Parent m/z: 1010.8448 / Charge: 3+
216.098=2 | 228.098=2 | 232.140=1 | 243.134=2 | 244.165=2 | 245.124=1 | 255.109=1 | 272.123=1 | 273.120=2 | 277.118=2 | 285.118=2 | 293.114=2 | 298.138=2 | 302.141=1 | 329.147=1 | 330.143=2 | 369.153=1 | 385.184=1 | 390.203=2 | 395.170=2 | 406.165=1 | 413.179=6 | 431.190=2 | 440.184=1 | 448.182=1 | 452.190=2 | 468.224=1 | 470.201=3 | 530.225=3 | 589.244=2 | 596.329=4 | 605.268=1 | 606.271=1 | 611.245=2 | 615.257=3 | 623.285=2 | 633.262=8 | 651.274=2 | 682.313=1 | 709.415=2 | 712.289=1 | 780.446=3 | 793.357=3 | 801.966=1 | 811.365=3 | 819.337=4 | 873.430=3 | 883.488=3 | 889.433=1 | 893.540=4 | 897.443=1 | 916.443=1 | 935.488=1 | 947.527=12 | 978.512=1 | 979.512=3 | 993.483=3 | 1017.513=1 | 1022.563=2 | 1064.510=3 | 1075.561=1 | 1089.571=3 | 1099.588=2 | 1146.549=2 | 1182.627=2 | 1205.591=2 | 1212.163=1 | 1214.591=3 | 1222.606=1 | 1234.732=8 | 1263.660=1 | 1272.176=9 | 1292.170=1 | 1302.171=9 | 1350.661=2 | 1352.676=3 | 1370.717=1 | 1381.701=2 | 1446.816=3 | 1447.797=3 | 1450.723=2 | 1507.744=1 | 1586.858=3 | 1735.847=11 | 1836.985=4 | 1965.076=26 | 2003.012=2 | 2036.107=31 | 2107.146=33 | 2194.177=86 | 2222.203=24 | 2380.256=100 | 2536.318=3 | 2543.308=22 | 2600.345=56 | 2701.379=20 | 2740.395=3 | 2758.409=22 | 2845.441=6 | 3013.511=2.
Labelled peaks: internal GAS at 216.098 | internal EL at 243.134 | a4 at 245.124 | b4-H2O at 255.109 | b4 at 273.120 | b5 at 330.143 | b6-H2O at 413.179 | b6 at 431.190 | b7-H2O at 470.201 | y5 at 596.329 | a8 at 623.285 | b8-H2O at 633.262 | b8 at 651.274 | y6 at 709.415 | y7 at 780.446 | y14 2+ at 801.966 | b9-H2O at 819.337 | y15 2+ at 883.488 | y8 at 893.540 | y17 2+ at 947.527 | y9 at 1022.563 | y11 at 1234.732 | y23-NH3 2+ at 1263.660 | y23 2+ at 1272.176 | y24-NH3 2+ at 1292.170 | y26-H2O 2+ at 1370.717 | y13 at 1446.816 | y16 at 1836.985 | y18 at 1965.076 | y19 at 2036.107 | y20 at 2107.146 | y21 at 2194.177 | y22 at 2380.256 | y23 at 2543.308 | y24 at 2600.345 | y25 at 2701.379 | y26-H2O at 2740.395 | y26 at 2758.409 | y27 at 2845.441
Best hit: GGASGTGYWSAAAGAYRPDLVELALGHQVR
Reliability: 0.99
Modified residues: none
Chemical formula: C134H204N40O41
Calculated monoisotopic mass: 3029.5108 Da
Mass error: +0.6 ppm
Intensity explained: 76%
Cleavages seen: 21 of 29
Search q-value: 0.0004
Source protein: Xylulose kinase (xylB3, A0ABY3Z861)
Position in protein: 170-199
Organism: Streptomyces rimosus
Observed mass: 3029.513 Da

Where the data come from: This one is from Streptomyces rimosus subsp. rimosus. Protease: trypsin. Instrument used: Q Exactive HF. Multiply charged fragments may be listed at their singly charged m/z, since the data were charge-deconvoluted.